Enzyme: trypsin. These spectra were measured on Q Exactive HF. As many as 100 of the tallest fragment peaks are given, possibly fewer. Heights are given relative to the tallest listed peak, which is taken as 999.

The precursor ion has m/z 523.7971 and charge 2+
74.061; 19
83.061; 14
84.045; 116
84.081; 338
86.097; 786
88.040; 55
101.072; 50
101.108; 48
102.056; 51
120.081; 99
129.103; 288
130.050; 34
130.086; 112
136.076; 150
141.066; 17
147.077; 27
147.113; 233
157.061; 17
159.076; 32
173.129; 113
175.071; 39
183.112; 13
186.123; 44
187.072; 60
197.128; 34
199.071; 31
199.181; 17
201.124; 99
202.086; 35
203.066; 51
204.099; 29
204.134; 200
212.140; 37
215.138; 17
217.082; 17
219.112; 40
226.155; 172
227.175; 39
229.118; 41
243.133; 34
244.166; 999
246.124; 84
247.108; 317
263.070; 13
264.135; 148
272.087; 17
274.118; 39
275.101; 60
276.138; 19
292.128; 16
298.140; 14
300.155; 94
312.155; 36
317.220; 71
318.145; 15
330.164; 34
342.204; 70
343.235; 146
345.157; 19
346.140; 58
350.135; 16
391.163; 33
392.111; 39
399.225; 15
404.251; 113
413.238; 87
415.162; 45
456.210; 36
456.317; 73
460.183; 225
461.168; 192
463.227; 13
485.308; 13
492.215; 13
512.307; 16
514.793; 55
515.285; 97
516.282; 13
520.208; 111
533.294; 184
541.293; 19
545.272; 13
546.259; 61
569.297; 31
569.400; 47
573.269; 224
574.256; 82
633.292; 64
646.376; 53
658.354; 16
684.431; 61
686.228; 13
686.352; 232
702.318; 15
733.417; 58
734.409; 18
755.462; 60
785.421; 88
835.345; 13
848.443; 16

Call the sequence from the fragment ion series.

From precursor m/z 523.7971 and charge 2+, the neutral mass comes to 1045.580 Da.

y series, C-terminal end first, starting from the mass of water plus a proton (19.018):
y1 147.113: +128.095 = K
y2 244.166: +97.053 = P
y3 343.235: +99.069 = V
y4 456.317: +113.082 = L/I
y5 569.400: +113.083 = L/I
y6 684.431: +115.031 = D
y7 755.462: +71.031 = A
From the end of the y ladder to the whole peptide (MH+): 291.12 = a gap consistent with Q + Y

Together the steps give [291.12 Da]ADLLVPK, with each open stretch written as its mass. Each L may be isoleucine.

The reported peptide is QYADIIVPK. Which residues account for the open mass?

QY weighs 291.122, for the gap of 291.12.
The whole peptide comes to 1045.581 Da, against 1045.580 measured.

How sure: firm, 99%
Fragment assignments: 147.113 -> y1; 244.166 -> y2; 343.235 -> y3; 456.317 -> y4; 569.400 -> y5; 684.431 -> y6; 755.462 -> y7; 292.128 -> b2; 129.103 -> y1-H2O; 130.086 -> y1-NH3; 226.155 -> y2-H2O; 274.118 -> b2-H2O; 275.101 -> b2-NH3; 345.157 -> b3-H2O; 346.140 -> b3-NH3; 460.183 -> b4-H2O; 461.168 -> b4-NH3; 573.269 -> b5-H2O; 574.256 -> b5-NH3; 686.352 -> b6-H2O; 785.421 -> b7-H2O; 101.072 -> a1; 264.135 -> a2; 514.793 -> p-H2O++; 515.285 -> p-NH3++; 159.076 -> internal-AD-CO; 187.072 -> internal-AD; 197.128 -> internal-VP; 199.181 -> internal-II-CO; 201.124 -> internal-DI-CO; 227.175 -> internal-II; 229.118 -> internal-DI; 300.155 -> internal-ADI; 342.204 -> internal-DII; 350.135 -> internal-YAD; 413.238 -> internal-ADII; 84.045 -> Imm-Q-NH3; 84.081 -> Imm-K-NH3; 86.097 -> Imm-L/I; 88.040 -> Imm-D; 101.108 -> Imm-K; 136.076 -> Imm-Y